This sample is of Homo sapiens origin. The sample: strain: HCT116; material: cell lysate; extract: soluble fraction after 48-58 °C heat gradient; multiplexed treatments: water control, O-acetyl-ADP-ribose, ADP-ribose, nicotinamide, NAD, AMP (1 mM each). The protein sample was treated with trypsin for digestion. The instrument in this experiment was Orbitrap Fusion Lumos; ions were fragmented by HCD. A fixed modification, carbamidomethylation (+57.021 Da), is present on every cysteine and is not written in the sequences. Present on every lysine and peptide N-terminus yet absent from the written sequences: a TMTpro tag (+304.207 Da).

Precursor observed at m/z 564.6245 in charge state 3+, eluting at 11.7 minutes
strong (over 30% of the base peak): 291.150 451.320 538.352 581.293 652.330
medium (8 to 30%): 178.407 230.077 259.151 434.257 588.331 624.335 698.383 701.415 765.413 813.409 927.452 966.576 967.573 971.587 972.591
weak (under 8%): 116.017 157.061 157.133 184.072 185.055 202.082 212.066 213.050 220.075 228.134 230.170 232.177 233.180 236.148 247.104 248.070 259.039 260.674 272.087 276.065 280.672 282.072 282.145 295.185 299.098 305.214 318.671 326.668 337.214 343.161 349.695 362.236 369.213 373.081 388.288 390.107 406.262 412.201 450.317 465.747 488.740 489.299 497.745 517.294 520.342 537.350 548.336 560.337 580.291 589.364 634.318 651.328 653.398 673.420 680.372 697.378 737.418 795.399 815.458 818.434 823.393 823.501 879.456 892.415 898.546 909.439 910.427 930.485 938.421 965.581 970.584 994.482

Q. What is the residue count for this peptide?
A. The peptide has 9 residues.

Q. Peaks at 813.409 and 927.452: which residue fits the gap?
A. The peaks are 114.043 apart, matching asparagine (N) with residue mass 114.043.

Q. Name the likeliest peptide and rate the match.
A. {"EM(ox)AINDCSK": "99%"}

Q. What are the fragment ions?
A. 202.08: internal ND-CO, 220.08: internal CS-CO, 228.13: internal IN, 230.08: internal ND, 248.07: internal CS, 260.67: y2-H2O(2+), 276.07: internal DC, 305.21: tag ion, 343.16: internal IND, 349.70: y3(2+), 390.11: internal NDC, 406.26: a1, 434.26: b1, 451.32: y1, 517.29: b2-CH4SO, 520.34: y2-H2O, 538.35: y2, 581.29: b2, 588.33: b3-CH4SO, 624.34: a3, 634.32: b3-H2O, 652.33: b3, 680.37: y3-H2O, 698.38: y3, 701.42: b4-CH4SO, 737.42: a4, 765.41: b4, 795.40: y4-H2O, 813.41: y4, 815.46: b5-CH4SO, 879.46: b5, 909.44: y5-H2O, 910.43: y5-NH3, 927.45: y5, 930.49: b6-CH4SO, 994.48: b6

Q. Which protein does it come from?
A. Tetratricopeptide repeat protein 1 (TTC1, Q99614), residues 172 to 180.

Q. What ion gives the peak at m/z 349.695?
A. Ion y3(2+) is the peak at m/z 349.695: the last 3 residues (CSK), charge 2+.